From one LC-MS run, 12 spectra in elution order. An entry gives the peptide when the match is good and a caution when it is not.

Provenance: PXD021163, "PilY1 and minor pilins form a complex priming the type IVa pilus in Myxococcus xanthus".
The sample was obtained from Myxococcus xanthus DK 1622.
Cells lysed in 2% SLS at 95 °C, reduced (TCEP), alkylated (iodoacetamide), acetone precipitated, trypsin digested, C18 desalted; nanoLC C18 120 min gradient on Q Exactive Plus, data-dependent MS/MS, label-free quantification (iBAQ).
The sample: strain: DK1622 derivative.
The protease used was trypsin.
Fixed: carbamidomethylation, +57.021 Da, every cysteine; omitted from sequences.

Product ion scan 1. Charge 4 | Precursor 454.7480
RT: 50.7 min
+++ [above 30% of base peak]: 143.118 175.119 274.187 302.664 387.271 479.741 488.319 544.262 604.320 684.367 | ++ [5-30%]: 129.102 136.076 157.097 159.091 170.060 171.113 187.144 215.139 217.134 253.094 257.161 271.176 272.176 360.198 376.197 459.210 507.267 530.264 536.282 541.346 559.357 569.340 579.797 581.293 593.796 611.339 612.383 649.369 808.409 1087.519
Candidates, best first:
* AVDHLIHGDEVAATLVR (0.99)
Calculated monoisotopic mass: 1814.9639 Da
Precursor error: -0.6 ppm
Species: Myxococcus xanthus
Residues whose order the peaks leave open: A1-V2, D3-L5, H7-D9
Annotated peaks:
175.119 → y1
274.187 → y2
387.271 → y3
488.319 → y4
559.357 → y5
171.113 → b2
536.282 → b5
649.369 → b6
479.741 → b9++
1087.519 → b10
544.262 → b10++
593.796 → b11++
257.161 → y2-NH3
541.346 → y5-H2O
271.176 → y5-H2O++
612.383 → y6-H2O
507.267 → y10-NH3++
143.118 → a2
187.144 → internal-TL-CO
215.139 → internal-TL
253.094 → internal-DH

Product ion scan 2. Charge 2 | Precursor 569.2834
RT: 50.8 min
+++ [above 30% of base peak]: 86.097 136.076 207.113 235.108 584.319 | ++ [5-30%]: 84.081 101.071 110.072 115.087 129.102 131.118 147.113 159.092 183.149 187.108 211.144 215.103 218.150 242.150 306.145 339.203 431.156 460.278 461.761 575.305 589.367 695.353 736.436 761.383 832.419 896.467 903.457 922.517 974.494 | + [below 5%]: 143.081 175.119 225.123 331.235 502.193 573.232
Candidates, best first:
* YAAAWDEIAK (0.99)
Calculated monoisotopic mass: 1136.5502 Da
Precursor error: +1.8 ppm
Species: Myxococcus xanthus
Residues whose order the peaks leave open: none
Annotated peaks:
147.113 → y1
218.150 → y2
331.235 → y3
460.278 → y4
575.305 → y5
761.383 → y6
832.419 → y7
903.457 → y8
974.494 → y9
235.108 → b2
306.145 → b3
129.102 → y1-H2O
207.113 → a2
115.087 → internal-AA-CO
143.081 → internal-AA
431.156 → internal-WDE
502.193 → internal-AWDE
84.081 → immonium K-NH3
86.097 → immonium L/I
136.076 → immonium Y
159.092 → immonium W

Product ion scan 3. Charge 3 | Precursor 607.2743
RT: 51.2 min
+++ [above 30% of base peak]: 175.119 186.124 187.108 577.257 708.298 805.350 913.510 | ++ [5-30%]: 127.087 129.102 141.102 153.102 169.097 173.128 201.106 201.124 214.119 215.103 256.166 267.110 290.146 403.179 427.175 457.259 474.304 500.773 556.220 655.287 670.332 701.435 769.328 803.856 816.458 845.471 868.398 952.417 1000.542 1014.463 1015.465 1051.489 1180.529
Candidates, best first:
* NVSAMHEVFPMGTEDR (0.99)
Calculated monoisotopic mass: 1818.8029 Da
Precursor error: -1.0 ppm
Species: Myxococcus xanthus
Residues whose order the peaks leave open: N1-V2, S3-H6, G12-E14
Annotated peaks:
175.119 → y1
290.146 → y2
577.257 → y5
708.298 → y6
805.350 → y7
403.179 → y7++
952.417 → y8
1051.489 → y9
1180.529 → y10
803.856 → y14++
214.119 → b2
769.328 → b7
868.398 → b8
1015.465 → b9
186.124 → a2
169.097 → internal-VS-H2O
187.108 → internal-VS
267.110 → internal-HE
427.175 → internal-SAMH

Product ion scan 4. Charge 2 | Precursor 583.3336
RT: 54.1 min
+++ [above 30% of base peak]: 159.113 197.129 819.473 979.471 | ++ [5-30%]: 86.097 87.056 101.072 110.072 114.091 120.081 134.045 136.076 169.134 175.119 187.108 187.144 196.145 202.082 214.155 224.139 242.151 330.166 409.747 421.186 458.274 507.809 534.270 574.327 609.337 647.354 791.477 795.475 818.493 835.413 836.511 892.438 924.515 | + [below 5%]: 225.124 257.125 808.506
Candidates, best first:
* QLEVRPLPVD (0.90)
Calculated monoisotopic mass: 1164.6503 Da
Precursor error: +2.0 ppm
Species: Myxococcus xanthus
Residues whose order the peaks leave open: Q1-L2, V4-L7, P8-V9
Annotated peaks:
134.045 → y1
330.166 → y3
795.475 → y7
924.515 → y8
242.151 → b2
836.511 → b7
224.139 → b2-H2O
225.124 → b2-NH3
609.337 → b5-NH3
818.493 → b7-H2O
819.473 → b7-NH3
409.747 → b7-H2O++
458.274 → b8-H2O++
507.809 → b9-H2O++
101.072 → a1
214.155 → a2
808.506 → a7
574.327 → precursor-H2O++
86.097 → immonium L/I
Likely also present: SVSGGMLLMDR (2+, m/z 583.29): y1 175.119, b2 187.108, y3 421.186, y4 534.270, y5 647.354, y7 835.413, y8 892.438, y9 979.471

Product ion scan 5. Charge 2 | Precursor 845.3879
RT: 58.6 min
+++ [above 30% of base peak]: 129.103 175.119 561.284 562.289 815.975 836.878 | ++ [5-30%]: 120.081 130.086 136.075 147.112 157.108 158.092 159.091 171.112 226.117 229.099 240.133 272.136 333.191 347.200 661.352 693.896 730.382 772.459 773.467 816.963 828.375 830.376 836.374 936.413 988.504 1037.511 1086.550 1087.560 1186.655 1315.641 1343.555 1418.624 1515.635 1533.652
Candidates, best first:
* RDYMSPSVFMETAR (0.90)
Calculated monoisotopic mass: 1688.7651 Da
Precursor error: -2.3 ppm
Species: Myxococcus xanthus
Residues whose order the peaks leave open: Y3-S5, P6-V8, F9-E11, T12-A13
Annotated peaks:
175.119 → y1
347.200 → y3
1037.511 → y9
1418.624 → y12
1533.652 → y13
272.136 → b2
936.413 → b8
1343.555 → b11
1515.635 → b13
157.108 → y1-H2O
158.092 → y1-NH3
836.374 → precursor-H2O++
836.878 → precursor-NH3++
120.081 → immonium F
136.075 → immonium Y

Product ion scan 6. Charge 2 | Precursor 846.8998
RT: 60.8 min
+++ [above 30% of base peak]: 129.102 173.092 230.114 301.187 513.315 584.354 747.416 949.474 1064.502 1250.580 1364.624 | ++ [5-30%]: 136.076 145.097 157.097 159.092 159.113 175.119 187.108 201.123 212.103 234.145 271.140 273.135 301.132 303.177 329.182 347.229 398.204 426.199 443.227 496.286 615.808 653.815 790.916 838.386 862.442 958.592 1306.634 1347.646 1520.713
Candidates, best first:
* TAGVNWDSDYAPLGAR (0.99)
Calculated monoisotopic mass: 1691.7903 Da
Precursor error: -3.1 ppm
Species: Myxococcus xanthus
Residues whose order the peaks leave open: T1-A2, P12-L13, G14-A15
Annotated peaks:
175.119 → y1
303.177 → y3
513.315 → y5
584.354 → y6
747.416 → y7
862.442 → y8
949.474 → y9
1064.502 → y10
1250.580 → y11
1364.624 → y12
1520.713 → y14
173.092 → b2
230.114 → b3
329.182 → b4
443.227 → b5
496.286 → y5-NH3
212.103 → b3-H2O
426.199 → b5-NH3
145.097 → a2
301.187 → a4
838.386 → precursor-NH3++
129.102 → internal-GV-CO
157.097 → internal-GV
271.140 → internal-GVN
273.135 → internal-NW-CO
301.132 → internal-NW
136.076 → immonium Y
159.092 → immonium W

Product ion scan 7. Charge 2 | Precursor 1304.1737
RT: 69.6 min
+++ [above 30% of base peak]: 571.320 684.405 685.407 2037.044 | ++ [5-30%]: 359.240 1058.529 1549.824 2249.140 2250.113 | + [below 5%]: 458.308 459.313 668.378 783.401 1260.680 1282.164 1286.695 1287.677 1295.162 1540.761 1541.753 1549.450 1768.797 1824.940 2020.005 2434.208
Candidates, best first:
* LAGATPVIVPTREEDGFAPDPDAIR (0.60)
* something unlisted (0.40)
Annotated peaks:
359.240 → y3
571.320 → y5
783.401 → y7
1058.529 → y10
1549.824 → b15
1824.940 → b18
2037.044 → b20
2020.005 → b20-NH3
1295.162 → precursor-H2O++

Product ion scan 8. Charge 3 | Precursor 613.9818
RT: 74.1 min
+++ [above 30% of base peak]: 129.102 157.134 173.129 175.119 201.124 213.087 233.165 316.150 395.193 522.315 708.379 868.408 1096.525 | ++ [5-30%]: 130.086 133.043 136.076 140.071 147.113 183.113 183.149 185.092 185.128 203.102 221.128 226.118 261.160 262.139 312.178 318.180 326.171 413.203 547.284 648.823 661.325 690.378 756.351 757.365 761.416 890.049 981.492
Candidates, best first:
* ETLSLSLDLCGEPLHR (0.99)
Calculated monoisotopic mass: 1838.9196 Da
Precursor error: +2.1 ppm
Species: Myxococcus xanthus
Residues whose order the peaks leave open: E1-L5, S6-L7, G11-E12, P13-L14
Annotated peaks:
175.119 → y1
312.178 → y2
522.315 → y4
708.379 → y6
868.408 → y7
981.492 → y8
1096.525 → y9
648.823 → y11++
213.087 → b2-H2O
326.171 → b3-H2O
413.203 → b4-H2O
203.102 → a2
316.150 → internal-SLD
133.043 → immonium C(cam)

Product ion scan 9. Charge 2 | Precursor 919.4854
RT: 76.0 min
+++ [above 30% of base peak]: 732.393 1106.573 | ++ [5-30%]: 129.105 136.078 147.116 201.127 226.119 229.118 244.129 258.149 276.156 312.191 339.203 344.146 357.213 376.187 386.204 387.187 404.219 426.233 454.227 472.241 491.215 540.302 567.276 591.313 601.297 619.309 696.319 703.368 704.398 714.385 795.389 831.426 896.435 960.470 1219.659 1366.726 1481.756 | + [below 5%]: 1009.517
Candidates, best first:
* KDIDFLPLTVEYQEK (0.99)
Calculated monoisotopic mass: 1836.9509 Da
Precursor error: +2.9 ppm
Species: Myxococcus xanthus
Residues whose order the peaks leave open: K1-D2, E14-K15
Annotated peaks:
276.156 → y2
404.219 → y3
567.276 → y4
696.319 → y5
795.389 → y6
896.435 → y7
1009.517 → y8
1106.573 → y9
1219.659 → y10
1366.726 → y11
1481.756 → y12
244.129 → b2
357.213 → b3
472.241 → b4
619.309 → b5
732.393 → b6
386.204 → y3-H2O
387.187 → y3-NH3
226.119 → b2-H2O
339.203 → b3-H2O
454.227 → b4-H2O
601.297 → b5-H2O
714.385 → b6-H2O
591.313 → a5
704.398 → a6
229.118 → internal-DI
312.191 → internal-PLT
344.146 → internal-DID
376.187 → internal-IDF
491.215 → internal-DIDF
540.302 → internal-PLTVE
703.368 → internal-PLTVEY

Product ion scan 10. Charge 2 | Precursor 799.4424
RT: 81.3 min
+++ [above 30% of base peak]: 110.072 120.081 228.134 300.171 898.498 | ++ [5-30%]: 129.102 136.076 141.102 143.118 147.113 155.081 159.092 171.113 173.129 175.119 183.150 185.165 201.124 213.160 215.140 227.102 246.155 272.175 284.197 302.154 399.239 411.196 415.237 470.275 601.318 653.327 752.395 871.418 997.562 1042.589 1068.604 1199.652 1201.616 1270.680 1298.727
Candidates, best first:
* LWVMAVPGQQIEVK (0.90)
Calculated monoisotopic mass: 1596.8698 Da
Precursor error: +0.3 ppm
Species: Myxococcus xanthus
Residues whose order the peaks leave open: L1-W2, P7-V13
Annotated peaks:
147.113 → y1
898.498 → y8
997.562 → y9
1068.604 → y10
1199.652 → y11
300.171 → b2
399.239 → b3
601.318 → b5
129.102 → y1-H2O
272.175 → a2
302.154 → internal-VMA
411.196 → internal-PGQQ
653.327 → internal-PGQQIE
159.092 → immonium W

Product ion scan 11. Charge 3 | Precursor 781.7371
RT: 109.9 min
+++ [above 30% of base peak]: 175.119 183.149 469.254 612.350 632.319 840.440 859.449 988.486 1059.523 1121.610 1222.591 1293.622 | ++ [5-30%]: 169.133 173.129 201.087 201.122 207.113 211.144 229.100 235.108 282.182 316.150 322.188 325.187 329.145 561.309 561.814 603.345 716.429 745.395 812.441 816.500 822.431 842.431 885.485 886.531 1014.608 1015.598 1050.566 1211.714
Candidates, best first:
* EVNRIPMPLAYAENLYFFR (0.99)
Calculated monoisotopic mass: 2342.1882 Da
Precursor error: +0.6 ppm
Species: Myxococcus xanthus
Residues whose order the peaks leave open: E1-I5, P6-M7, P8-L9
Annotated peaks:
175.119 → y1
322.188 → y2
469.254 → y3
632.319 → y4
745.395 → y5
859.449 → y6
988.486 → y7
1059.523 → y8
1222.591 → y9
1293.622 → y10
612.350 → b5
840.440 → b7
1050.566 → b9
1121.610 → b10
561.309 → b10++
842.431 → y6-NH3
822.431 → b7-H2O
201.122 → a2
812.441 → a7
183.149 → internal-IP-CO
201.087 → internal-AE
207.113 → internal-AY-CO
211.144 → internal-IP
229.100 → internal-PM
235.108 → internal-AY
282.182 → internal-PLA
561.814 → b10++ iso1
Likely also present: TVDVSEGKDVTPVQAVLESLVR (3+, m/z 781.09): b3 316.150, y5 603.345, y6 716.429, y8 886.531

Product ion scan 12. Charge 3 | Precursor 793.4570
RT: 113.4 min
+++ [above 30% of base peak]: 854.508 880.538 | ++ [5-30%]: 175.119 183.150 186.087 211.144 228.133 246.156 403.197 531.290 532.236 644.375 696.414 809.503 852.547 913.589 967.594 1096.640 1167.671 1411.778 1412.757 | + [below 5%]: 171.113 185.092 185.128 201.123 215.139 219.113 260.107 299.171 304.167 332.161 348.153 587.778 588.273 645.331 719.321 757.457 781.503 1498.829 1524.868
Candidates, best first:
* VRQGLAAIAPSFAELPLLVADAR (0.99)
Calculated monoisotopic mass: 2377.3482 Da
Precursor error: +0.4 ppm
Species: Myxococcus xanthus
Residues whose order the peaks leave open: V1-A7, P10-F12, V19-D21
Annotated peaks:
175.119 → y1
246.156 → y2
531.290 → y5
644.375 → y6
757.457 → y7
854.508 → y8
967.594 → y9
1096.640 → y10
1167.671 → y11
1498.829 → y14
696.414 → b7
809.503 → b8
880.538 → b9
1411.778 → b14
1524.868 → b15
781.503 → a8
852.547 → a9
171.113 → internal-GL
183.150 → internal-LP-CO
185.092 → internal-PS
185.128 → internal-LA
186.087 → internal-QG
211.144 → internal-LP
219.113 → internal-FA
299.171 → internal-QGL
332.161 → internal-PSF
348.153 → internal-FAE
403.197 → internal-APSF